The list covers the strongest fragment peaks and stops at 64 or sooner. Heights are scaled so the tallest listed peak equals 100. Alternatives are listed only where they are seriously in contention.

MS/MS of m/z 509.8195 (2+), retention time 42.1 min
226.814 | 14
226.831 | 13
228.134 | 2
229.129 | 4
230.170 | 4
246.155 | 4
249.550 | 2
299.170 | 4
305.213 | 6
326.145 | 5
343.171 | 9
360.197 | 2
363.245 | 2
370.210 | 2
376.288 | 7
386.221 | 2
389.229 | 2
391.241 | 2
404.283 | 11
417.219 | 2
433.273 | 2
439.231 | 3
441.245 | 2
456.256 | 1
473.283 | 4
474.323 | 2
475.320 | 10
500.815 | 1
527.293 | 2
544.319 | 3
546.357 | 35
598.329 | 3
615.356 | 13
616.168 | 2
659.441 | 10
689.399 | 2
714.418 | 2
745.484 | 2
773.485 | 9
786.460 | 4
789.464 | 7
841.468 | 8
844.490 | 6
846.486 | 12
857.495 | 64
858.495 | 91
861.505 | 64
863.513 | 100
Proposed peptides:
- (tmtpro)-VAAINAR (low)
- (tmtpro)-VAALNAR (low)
The I/L forms fit the peaks equally well.
Measured neutral mass: 1017.624 Da
Fragment annotation for the first candidate:
| m/z | ion |
|---|---|
| 229.13 | y2-NH3 |
| 246.16 | y2 |
| 299.17 | internal-AIN |
| 305.21 | tag ion |
| 343.17 | y3-NH3 |
| 360.20 | y3 |
| 370.21 | internal-AAIN |
| 376.29 | a1 |
| 404.28 | b1 |
| 456.26 | y4-NH3 |
| 473.28 | y4 |
| 475.32 | b2 |
| 500.82 | precursor-H2O(2+) |
| 527.29 | y5-NH3 |
| 544.32 | y5 |
| 546.36 | b3 |
| 598.33 | y6-NH3 |
| 615.36 | y6 |
| 659.44 | b4 |
| 745.48 | a5 |
| 773.49 | b5 |

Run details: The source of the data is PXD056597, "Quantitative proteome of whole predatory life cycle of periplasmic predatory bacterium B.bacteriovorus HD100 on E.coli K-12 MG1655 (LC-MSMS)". The origin of the sample is Bdellovibrio bacteriovorus HD100. Sample details: strain: HD100 and K-12 MG1655; material: cell pellet; genotype: wild type; medium: Ca/HEPES buffer. Proteins were subjected to digestion with trypsin. Acquired on Orbitrap Fusion Lumos.